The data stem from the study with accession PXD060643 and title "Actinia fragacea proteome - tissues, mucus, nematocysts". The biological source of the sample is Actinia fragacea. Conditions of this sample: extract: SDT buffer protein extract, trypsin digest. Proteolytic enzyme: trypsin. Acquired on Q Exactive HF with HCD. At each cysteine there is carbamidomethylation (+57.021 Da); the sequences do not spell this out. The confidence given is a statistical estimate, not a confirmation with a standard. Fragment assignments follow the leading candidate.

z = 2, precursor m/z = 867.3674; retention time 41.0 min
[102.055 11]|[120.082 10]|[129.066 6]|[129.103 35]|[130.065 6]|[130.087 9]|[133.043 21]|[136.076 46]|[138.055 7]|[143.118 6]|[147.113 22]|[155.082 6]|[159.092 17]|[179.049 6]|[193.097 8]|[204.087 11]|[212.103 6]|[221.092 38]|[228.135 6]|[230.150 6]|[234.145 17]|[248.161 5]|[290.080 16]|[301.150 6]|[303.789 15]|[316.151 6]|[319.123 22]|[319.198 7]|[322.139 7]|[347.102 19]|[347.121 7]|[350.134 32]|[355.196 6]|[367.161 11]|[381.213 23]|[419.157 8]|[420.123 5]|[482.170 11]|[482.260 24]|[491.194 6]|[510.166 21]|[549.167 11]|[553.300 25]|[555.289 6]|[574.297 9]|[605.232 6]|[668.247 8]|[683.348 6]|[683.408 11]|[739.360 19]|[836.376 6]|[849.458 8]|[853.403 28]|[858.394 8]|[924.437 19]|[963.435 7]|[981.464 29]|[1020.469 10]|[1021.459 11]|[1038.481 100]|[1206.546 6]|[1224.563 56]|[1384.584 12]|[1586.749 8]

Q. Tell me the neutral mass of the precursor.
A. Take the m/z, subtract 1.00728, multiply what remains by 2, and you get 1732.720 Da.

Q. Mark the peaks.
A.
| m/z | ion |
|---|---|
| 147.113 | y1 +K |
| 234.145 | y2 +S |
| 381.213 | y3 +F |
| 482.260 | y4 +T |
| 553.300 | y5 +A |
| 739.360 | y7 +GE |
| 853.403 | y8 +N |
| 924.437 | y9 +A |
| 981.464 | y10 +G |
| 1038.481 | y11 +G |
| 1224.563 | y12 +W |
| 1384.584 | y13 +C |
| 221.092 | b2 +YG |
| 350.134 | b3 +E |
| 510.166 | b4 +C |
| 129.103 | y1-H2O |
| 130.087 | y1-NH3 |
| 836.376 | y8-NH3 |
| 1020.469 | y11-H2O |
| 1021.459 | y11-NH3 |
| 1206.546 | y12-H2O |
| 193.097 | a2 |
| 322.139 | a3 |
| 482.170 | a4 |
| 129.066 | int. GA |
| 290.080 | int. EC |
| 347.102 | int. GEC |
| 102.055 | immonium E |
| 120.082 | immonium F |
| 133.043 | immonium C(cam) |
| 136.076 | immonium Y |
| 159.092 | immonium W |

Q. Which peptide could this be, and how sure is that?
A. YGECWGGANGEATFSK, probability 99%

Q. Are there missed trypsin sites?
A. No.

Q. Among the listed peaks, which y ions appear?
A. y1, y2, y3, y4, y5, y7, y8, y9, y10, y11, y12 and y13.